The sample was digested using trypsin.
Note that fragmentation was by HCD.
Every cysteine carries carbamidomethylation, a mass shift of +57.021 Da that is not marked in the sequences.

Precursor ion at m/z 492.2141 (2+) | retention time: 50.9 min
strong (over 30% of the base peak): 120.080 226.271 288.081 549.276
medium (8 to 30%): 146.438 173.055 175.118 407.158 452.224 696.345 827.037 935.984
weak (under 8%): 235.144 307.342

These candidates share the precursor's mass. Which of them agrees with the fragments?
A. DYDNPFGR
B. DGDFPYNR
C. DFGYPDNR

Answer: B
Count the b and y ions that match: 1 for A, 6 for B and 1 for C.

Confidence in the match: 99%
Fragment annotation: y1 = 175.118, y3 = 452.224, y4 = 549.276, y5 = 696.345, b2 = 173.055, b3 = 288.081, F immonium = 120.080